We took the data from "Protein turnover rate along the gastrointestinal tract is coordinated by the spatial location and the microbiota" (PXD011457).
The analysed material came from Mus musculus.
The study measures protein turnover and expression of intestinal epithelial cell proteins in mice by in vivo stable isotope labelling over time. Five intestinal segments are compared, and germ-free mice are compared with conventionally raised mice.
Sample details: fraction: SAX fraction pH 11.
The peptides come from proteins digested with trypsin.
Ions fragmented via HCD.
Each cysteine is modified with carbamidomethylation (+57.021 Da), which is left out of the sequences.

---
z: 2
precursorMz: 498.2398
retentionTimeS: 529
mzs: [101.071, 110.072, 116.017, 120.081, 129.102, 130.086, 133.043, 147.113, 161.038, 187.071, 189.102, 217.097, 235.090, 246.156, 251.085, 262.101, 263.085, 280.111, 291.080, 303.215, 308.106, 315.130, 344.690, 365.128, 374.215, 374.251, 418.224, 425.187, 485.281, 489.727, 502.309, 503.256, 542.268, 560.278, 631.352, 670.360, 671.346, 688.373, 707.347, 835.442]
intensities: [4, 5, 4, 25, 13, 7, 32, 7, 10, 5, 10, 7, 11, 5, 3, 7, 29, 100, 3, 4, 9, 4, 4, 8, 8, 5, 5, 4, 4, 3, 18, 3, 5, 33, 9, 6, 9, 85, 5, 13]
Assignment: CFGEQARK
ID confidence: firm
Calculated monoisotopic mass: 994.4654 Da
Share of listed intensity explained: 72%
Backbone bonds with an ion: 7 of 7
Source protein: Aminoacyl tRNA synthase complex-interacting multifunctional protein 2 (Aimp2, Q8R010)
Protein's organism: Mus musculus
Measured neutral mass: 994.465 Da
Residues the ladder does not order: none
Peak assignments: 101.071 Imm-Q; 120.081 Imm-F; 129.102 y1-18; 130.086 y1-17; 133.043 a1; 147.113 y1; 187.071 internal-GE; 280.111 a2; 303.215 y2; 308.106 b2; 315.130 internal-GEQ; 344.690 y6^2+; 365.128 b3; 374.251 y3; 418.224 y7^2+; 425.187 b7^2+; 485.281 y4-17; 489.727 parent-17^2+; 502.309 y4; 631.352 y5; 670.360 y6-18; 671.346 y6-17; 688.373 y6; 835.442 y7